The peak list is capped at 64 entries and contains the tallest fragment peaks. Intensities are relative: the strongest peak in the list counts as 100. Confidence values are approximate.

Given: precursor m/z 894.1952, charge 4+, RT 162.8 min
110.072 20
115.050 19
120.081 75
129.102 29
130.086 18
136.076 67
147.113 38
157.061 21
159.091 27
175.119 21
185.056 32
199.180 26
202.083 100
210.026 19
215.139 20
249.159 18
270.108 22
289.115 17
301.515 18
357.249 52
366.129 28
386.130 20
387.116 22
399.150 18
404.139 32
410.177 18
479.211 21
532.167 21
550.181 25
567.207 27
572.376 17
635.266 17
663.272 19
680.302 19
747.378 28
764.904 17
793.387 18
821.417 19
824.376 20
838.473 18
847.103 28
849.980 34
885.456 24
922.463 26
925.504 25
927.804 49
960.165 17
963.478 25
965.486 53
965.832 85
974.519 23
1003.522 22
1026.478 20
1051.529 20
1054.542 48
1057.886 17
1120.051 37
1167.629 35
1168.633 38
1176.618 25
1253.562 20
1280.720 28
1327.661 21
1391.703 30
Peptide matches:
#1 SNSDYIIGADSVLHESEDLFTLIESHESKPLK: 99%
PTMs: none; Elemental formula: C157H245N39O56; Monoisotopic mass: 3572.7522 Da; Mass error: -0.2 ppm; Share of listed intensity explained: 60%; Bonds covered: 17 of 31; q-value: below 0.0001; Protein: PDZ GRASP-type domain-containing protein (DPMN_184804, A0A9D4DJ82); Neutral mass: 3572.752 Da; Order not fixed by the main ion series: S1-N2, G8-V12, E15-T21, H26-E27, S28-K29, P30-L31
Fragment ions:
- 202.083: b2
- 120.081: imm F
- 136.076: imm Y
- 965.486: y26^3
- 357.249: y3
- 927.804: y25^3
- 1054.542: y9
- 1168.633: y10 13C
- 147.113: y1
- 1120.051: y19^2
- 1167.629: y10
- 185.056: b2-17
- 404.139: b4
- 129.102: y1-18
- 366.129: int SDY
- 1280.720: y11
- 567.207: b5
- 550.181: b5-17
- 1176.618: y20^2
- 925.504: y8
- 387.116: b4-17
- 479.211: int SDYI
- 110.072: imm H
- 215.139: int TL
- 1051.529: y18^2
- 386.130: b4-18
- 663.272: b6-17
- 680.302: b6
- 838.473: y7
- 793.387: b7
- 130.086: y1-17
- 289.115: b3
- 572.376: y5

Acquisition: The sample material stems from Dreissena rostriformis bugensis. Recorded for this sample: material: digestive gland. Digested with trypsin. Recorded on Q Exactive HF-X.